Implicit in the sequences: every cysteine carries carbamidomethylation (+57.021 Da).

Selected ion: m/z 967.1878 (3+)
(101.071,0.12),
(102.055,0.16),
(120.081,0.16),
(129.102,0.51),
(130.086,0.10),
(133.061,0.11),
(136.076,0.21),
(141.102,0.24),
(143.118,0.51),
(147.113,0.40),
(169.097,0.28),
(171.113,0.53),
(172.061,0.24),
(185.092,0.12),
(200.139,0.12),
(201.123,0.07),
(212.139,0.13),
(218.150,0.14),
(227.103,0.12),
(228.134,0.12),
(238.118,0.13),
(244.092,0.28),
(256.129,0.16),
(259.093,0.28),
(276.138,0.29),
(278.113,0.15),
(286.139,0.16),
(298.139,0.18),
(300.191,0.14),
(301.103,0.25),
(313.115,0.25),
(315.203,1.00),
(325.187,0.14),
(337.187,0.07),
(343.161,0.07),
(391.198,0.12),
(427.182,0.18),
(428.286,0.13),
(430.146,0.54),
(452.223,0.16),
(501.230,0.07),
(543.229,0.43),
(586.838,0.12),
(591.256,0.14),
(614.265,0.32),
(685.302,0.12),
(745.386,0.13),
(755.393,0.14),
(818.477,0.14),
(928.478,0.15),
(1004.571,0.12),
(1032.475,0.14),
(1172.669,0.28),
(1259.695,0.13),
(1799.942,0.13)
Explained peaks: y(1)+ (147.113); y(2)+ (218.150); y(3)+ (315.203); y(4)+ (428.286); y(7)+ (818.477); y(9)+ (1004.571); y(11)+ (1172.669); y(11)++ (586.838); y(12)+ (1259.695); b(2)+ (171.113); b(3)+ (286.139); b(5)+ (501.230); y(1)-H2O+ (129.102); y(1)-NH3+ (130.086); y(2)-H2O+ (200.139); y(2)-NH3+ (201.123); a(2)+ (143.118); internal SPA-H2O (238.118); internal SPA (256.129); internal PEA (298.139); internal SVL (300.191); internal VDQ (343.161); internal YNL (391.198); internal PEAE (427.182); immonium Q (101.071); immonium E (102.055); immonium Y (136.076)
Candidate peptides:
  AVDQSVLLM(ox)KPEAELSPASVYNLLPAK	0.90
Modified residues: oxidation on M9
Elemental formula: C130H215N31O41S
Error: +0.1 ppm
Intensity explained: 52%
Backbone bonds with an ion: 11 of 26
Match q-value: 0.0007
Source protein: Alpha-2-macroglobulin (A2M, F6QAD8)
Protein's organism: Equus caballus
Neutral mass: 2898.542 Da

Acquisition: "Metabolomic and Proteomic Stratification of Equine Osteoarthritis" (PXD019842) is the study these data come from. The sample is from Equus caballus. Sample details: material: synovial fluid; extract: ProteoMiner depleted. Proteolysis: trypsin. What were the spectra measured on? Q Exactive.